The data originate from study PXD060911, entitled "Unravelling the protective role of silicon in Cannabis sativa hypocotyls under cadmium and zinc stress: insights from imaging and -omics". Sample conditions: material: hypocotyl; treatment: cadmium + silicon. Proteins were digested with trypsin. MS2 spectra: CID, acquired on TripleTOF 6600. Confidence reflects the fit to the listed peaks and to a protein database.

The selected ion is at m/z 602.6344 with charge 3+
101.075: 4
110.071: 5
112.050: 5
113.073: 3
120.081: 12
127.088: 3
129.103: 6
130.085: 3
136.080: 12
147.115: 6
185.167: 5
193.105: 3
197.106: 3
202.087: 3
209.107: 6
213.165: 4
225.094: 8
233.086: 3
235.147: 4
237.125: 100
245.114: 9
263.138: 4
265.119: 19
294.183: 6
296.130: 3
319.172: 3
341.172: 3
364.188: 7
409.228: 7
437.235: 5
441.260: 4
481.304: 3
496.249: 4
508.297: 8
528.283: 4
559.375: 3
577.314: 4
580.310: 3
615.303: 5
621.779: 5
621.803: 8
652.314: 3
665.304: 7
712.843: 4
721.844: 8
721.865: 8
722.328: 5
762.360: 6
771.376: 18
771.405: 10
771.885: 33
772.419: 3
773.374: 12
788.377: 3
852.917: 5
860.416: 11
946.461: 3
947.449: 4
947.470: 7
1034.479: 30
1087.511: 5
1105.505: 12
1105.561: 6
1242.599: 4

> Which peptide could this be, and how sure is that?
TYVLSHASSSGTSSFFK
P(correct): 0.99

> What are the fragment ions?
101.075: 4 unassigned
110.071: 5 H immonium
112.050: 5 unassigned
113.073: 3 unassigned
120.081: 12 F immonium
127.088: 3 unassigned
129.103: 6 y_1-H2O
130.085: 3 y_1-NH3
136.080: 12 unassigned
147.115: 6 y_1
185.167: 5 unassigned
193.105: 3 unassigned
197.106: 3 unassigned
202.087: 3 unassigned
209.107: 6 unassigned
213.165: 4 unassigned
225.094: 8 unassigned
233.086: 3 unassigned
235.147: 4 unassigned
237.125: 100 a_2
245.114: 9 unassigned
263.138: 4 int(YV)
265.119: 19 b_2
294.183: 6 y_2
296.130: 3 unassigned
319.172: 3 unassigned
341.172: 3 unassigned
364.188: 7 b_3
409.228: 7 unassigned
437.235: 5 unassigned
441.260: 4 unassigned
481.304: 3 unassigned
496.249: 4 unassigned
508.297: 8 unassigned
528.283: 4 y_4
559.375: 3 unassigned
577.314: 4 unassigned
580.310: 3 unassigned
615.303: 5 y_5
621.779: 5 unassigned
621.803: 8 y_12^2+
652.314: 3 unassigned
665.304: 7 y_13^2+
712.843: 4 y_14-H2O^2+
721.844: 8 y_14^2+
721.865: 8 unassigned
722.328: 5 unassigned
762.360: 6 unassigned
771.376: 18 y_15^2+
771.405: 10 unassigned
771.885: 33 unassigned
772.419: 3 unassigned
773.374: 12 y_7
788.377: 3 unassigned
852.917: 5 y_16^2+
860.416: 11 y_8
946.461: 3 b_9
947.449: 4 y_9
947.470: 7 unassigned
1034.479: 30 y_10
1087.511: 5 y_11-H2O
1105.505: 12 y_11
1105.561: 6 unassigned
1242.599: 4 y_12

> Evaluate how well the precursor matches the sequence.
The calculated m/z equals 602.6283; accordingly, the error equals +10.1 ppm.

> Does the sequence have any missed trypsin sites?
The peptide contains none.